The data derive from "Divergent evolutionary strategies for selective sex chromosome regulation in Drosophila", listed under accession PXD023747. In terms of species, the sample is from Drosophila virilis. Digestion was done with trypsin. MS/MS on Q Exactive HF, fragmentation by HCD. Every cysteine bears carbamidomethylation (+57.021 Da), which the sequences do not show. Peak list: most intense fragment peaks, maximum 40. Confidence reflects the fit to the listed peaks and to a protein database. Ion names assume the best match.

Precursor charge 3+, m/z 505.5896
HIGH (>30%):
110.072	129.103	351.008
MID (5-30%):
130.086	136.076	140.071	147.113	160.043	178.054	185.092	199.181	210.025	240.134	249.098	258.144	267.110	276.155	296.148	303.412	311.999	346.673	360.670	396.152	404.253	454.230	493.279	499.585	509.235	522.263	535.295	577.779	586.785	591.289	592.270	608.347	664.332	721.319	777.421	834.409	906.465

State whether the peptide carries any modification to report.
No.

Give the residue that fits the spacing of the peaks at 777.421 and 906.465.
The gap equals 129.044 and corresponds to glutamate (E), which has a residue mass of 129.043.

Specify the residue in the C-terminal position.
K (lysine).

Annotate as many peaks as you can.
mz,ion
129.103,y_1-H2O
110.072,imm(H)
296.148,b_5-H2O 2+
535.295,y_4
664.332,y_5
499.585,prec-H2O 3+
777.421,y_6
721.319,b_6-NH3
147.113,y_1
522.263,y_8 2+
360.670,b_6-H2O 2+
454.230,b_4-H2O
267.110,int. EH
276.155,y_2
906.465,y_7
577.779,y_9-H2O 2+
130.086,y_1-NH3
258.144,y_2-H2O
249.098,int. EH-H2O
586.785,y_9 2+
592.270,b_5-NH3
404.253,y_3
591.289,b_5-H2O
396.152,int. EHE
509.235,int. IEHE
834.409,b_7-NH3

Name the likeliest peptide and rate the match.
QTIEHEIEMKEK (99%)

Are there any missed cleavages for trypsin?
1, located after K10.

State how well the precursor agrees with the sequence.
The expected m/z is 505.5888, making the error +1.5 ppm.

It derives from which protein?
AAA+ ATPase domain-containing protein (Dvir\GJ23507, B4LWT4), residues 174 to 185.

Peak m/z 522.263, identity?
m/z 522.263: y_8 2+, the last 8 residues (HEIEMKEK), charge 2+.